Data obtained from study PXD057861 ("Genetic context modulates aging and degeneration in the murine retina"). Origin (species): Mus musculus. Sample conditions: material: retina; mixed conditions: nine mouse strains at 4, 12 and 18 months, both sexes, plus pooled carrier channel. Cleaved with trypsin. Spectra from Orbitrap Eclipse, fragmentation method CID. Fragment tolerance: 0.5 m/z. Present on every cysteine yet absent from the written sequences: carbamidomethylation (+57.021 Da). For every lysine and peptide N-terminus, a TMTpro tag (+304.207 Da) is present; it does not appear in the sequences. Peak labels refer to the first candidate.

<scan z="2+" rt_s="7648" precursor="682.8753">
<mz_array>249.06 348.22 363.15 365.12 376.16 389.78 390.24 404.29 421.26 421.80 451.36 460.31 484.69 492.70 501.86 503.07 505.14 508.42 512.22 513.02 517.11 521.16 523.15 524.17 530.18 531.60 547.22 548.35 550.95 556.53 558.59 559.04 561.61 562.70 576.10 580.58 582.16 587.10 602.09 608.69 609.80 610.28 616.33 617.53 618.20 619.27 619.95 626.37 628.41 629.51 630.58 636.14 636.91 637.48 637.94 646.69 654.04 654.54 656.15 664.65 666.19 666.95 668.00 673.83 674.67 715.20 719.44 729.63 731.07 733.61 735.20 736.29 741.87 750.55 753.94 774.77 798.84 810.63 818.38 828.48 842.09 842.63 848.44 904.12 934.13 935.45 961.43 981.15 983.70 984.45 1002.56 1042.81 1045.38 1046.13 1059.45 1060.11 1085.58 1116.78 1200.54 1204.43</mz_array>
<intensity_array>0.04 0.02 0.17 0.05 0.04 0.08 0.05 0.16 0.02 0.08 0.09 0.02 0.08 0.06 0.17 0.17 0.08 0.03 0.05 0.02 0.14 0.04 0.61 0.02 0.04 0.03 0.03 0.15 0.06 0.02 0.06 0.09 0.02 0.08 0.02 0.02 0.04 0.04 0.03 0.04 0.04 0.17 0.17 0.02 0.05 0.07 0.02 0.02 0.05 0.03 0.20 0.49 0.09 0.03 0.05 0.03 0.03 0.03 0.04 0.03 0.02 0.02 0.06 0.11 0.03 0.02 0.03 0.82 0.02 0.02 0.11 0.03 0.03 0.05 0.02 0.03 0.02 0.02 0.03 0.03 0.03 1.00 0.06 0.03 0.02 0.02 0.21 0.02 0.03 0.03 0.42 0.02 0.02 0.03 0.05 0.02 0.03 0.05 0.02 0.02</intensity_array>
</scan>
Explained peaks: y2 +DD 249.06; y4 +GG 363.15; y5 +C 523.15; y6 +L 636.14; y7 +V 735.20; y8 +L 848.44; y9 +L 961.43; b1 +V 404.29; b2 +L 517.11; b3 +L 630.58; b4 +V 729.63; b5 +L 842.63; b6 +C 1002.56; b8 +GG 1116.78; y5-H2O 505.14; y6-H2O 618.20; precursor-H2O²⁺ 673.83; y5 iso1 524.17; y7 iso1 736.29
Call: VLLVLCGGDD
Confidence: 99%
Modified residues: only the fixed ones
Calculated monoisotopic mass: 1363.7342 Da
Explained intensity: 57%
Protein: Annexin A4 (Anxa4, P97429)
Organism: Mus musculus
Precursor neutral mass: 1363.736 Da